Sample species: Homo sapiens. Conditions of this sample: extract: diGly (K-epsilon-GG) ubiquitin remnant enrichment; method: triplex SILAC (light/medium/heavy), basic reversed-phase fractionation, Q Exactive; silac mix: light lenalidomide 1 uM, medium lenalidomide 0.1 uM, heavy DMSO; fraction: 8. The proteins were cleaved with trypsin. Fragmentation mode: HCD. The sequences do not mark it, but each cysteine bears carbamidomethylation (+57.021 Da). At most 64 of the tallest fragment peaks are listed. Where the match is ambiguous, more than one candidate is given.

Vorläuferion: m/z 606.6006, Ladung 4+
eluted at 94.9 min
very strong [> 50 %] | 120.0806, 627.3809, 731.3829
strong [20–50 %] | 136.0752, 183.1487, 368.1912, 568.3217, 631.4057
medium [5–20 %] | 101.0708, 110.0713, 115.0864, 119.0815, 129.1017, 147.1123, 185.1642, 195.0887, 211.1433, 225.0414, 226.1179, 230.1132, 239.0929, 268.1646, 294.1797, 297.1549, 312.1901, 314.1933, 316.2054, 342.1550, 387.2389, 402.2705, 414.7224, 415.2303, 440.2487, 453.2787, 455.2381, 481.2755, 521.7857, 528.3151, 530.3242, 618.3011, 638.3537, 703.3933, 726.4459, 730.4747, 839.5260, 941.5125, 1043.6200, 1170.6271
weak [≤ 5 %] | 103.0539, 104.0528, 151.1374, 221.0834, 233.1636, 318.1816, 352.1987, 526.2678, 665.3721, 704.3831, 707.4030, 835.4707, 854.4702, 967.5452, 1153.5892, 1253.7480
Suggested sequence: GHFLLYPITQPLGFLVPQAALK
Probability correct: 99%
Mods: none
Formula: C119H183N27O27
Calculated monoisotopic mass: 2422.3777 Da
Mass error: -1.8 ppm
Protein: Homeobox protein unc-4 homolog (UNCX, A6NJT0)
Taxon: Homo sapiens
Precursor neutral mass: 2422.373 Da
Labelled peaks:
ion	m/z
immonium Q	101.0708
immonium H	110.0713
immonium F	120.0806
y1-H2O	129.1017
immonium Y	136.0752
y1	147.1123
PI-CO internal	183.1487
b2	195.0887
PI internal	211.1433
QP internal	226.1179
TQ internal	230.1132
PLG internal	268.1646
PIT-H2O internal	294.1797
PQA internal	297.1549
PIT internal	312.1901
y6++	314.1933
LGF internal	318.1816
b3	342.1550
PQAA internal	368.1912
y4	402.2705
b7++	414.7224
PLGF internal	415.2303
PITQ internal	440.2487
b4	455.2381
PQAAL internal	481.2755
b9++	521.7857
PLGFL internal	528.3151
y5	530.3242
b5	568.3217
y6	627.3809
a6	703.3933
y7	726.4459
b6	731.3829
y8	839.5260
b8	941.5125
y10	1043.6200
b10-NH3	1153.5892
b10	1170.6271
y12	1253.7480